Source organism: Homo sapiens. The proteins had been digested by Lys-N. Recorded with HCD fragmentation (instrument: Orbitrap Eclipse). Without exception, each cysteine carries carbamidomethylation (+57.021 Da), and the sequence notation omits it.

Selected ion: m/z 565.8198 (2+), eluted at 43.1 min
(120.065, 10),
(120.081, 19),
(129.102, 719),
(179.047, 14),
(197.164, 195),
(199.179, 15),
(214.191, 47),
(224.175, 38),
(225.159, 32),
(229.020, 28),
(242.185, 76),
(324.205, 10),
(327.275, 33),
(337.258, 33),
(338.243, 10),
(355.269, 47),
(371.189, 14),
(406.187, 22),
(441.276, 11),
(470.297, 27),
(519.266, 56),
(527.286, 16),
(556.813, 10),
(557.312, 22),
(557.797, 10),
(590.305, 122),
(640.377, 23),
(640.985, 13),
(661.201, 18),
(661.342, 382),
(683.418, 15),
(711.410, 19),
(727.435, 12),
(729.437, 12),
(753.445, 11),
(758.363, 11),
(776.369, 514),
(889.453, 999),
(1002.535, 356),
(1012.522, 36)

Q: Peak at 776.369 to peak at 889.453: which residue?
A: The gap amounts to 113.084; the matching residue is leucine or isoleucine (L/I) at residue mass 113.084.

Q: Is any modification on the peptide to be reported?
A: No, nothing to report.

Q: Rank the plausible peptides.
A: KIIDAALRAC
Estimated confidence: 0.99

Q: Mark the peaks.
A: 179.047: y(1) | 406.187: y(3) | 519.266: y(4) | 590.305: y(5) | 661.342: y(6) | 776.369: y(7) | 889.453: y(8) | 1002.535: y(9) | 242.185: b(2) | 355.269: b(3) | 470.297: b(4) | 441.276: b(8)^2 | 758.363: y(7)-H2O | 224.175: b(2)-H2O | 225.159: b(2)-NH3 | 337.258: b(3)-H2O | 338.243: b(3)-NH3 | 214.191: a(2) | 327.275: a(3) | 556.813: p-H2O^2 | 371.189: internal-IDAA

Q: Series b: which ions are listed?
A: b2, b3, b4 and b8.

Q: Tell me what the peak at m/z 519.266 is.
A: What appears at m/z 519.266 is y(4), namely the last 4 residues (LRAC), charge 1+.

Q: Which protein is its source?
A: Cytochrome c oxidase subunit 5A, mitochondrial (COX5A, P20674), residues 87 to 96.

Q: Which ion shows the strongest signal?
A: m/z 889.453 represents y(8), namely the last 8 residues (IDAALRAC), charge 1+.